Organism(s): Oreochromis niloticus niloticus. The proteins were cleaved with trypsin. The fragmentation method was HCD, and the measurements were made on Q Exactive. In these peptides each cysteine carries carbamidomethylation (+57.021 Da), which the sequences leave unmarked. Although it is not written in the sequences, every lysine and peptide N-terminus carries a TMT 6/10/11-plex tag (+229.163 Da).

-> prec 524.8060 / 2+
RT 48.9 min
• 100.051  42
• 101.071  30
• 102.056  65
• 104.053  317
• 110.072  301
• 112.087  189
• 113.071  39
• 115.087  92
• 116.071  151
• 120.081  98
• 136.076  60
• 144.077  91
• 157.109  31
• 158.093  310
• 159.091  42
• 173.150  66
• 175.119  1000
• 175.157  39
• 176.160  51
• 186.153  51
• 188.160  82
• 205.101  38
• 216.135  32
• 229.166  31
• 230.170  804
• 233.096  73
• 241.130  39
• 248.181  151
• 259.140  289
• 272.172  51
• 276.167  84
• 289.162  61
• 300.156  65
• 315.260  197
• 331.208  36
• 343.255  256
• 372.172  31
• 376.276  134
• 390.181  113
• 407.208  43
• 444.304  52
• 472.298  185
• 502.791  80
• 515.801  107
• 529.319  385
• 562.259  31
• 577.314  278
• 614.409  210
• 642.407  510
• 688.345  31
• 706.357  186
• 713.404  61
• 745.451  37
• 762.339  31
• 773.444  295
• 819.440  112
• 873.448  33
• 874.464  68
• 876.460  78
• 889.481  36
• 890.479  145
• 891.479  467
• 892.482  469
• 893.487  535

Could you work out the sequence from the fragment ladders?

The 2+ precursor ion, m/z 524.8060, has neutral mass 1047.597 Da.

y series, C-terminal residue first, counted from water plus a proton (19.018):
y1 175.119: +156.101 = R
y2 276.167: +101.048 = T
y3 407.208: +131.041 = M
y5 577.314: +170.106 = a gap that could be A + V, or G + L/I
y6 706.357: +129.043 = E
The whole peptide (MH+) lies 342.25 above the last y ion, matching L/I with the terminal +229.16

The b-ion series, read from the N-terminus, with a start of 1.007 (one proton):
b1 343.255: +342.248 = L/I with the terminal +229.16
b2 472.298: +129.043 = E
b3 529.319: +57.021 = G
b4 642.407: +113.088 = L/I
b5 773.444: +131.037 = M
Subtracting water and the last b ion from MH+: 257.15 = a gap that could be R + T

Record: peptide LEGIMTR, matched; mass 1047.595 Da, calculated. The mass differences alone cannot distinguish L from I.

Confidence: 0.99
Matched peaks: imm(E) = 102.06; imm(M) = 104.05; imm(R-NH3) = 112.09; y1-H2O = 157.11; y1-NH3 = 158.09; y1 = 175.12; int MT-CO = 205.10; whole tag = 230.17; int MT = 233.10; y2-NH3 = 259.14; y2 = 276.17; y5^2 = 289.16; int EGI = 300.16; a1 = 315.26; b1 = 343.26; y3-NH3 = 390.18; y3 = 407.21; a2 = 444.30; b2 = 472.30; precursor-H2O^2 = 515.80; b3 = 529.32; y5 = 577.31; a4 = 614.41; b4 = 642.41; y6-H2O = 688.35; y6 = 706.36; a5 = 745.45; b5 = 773.44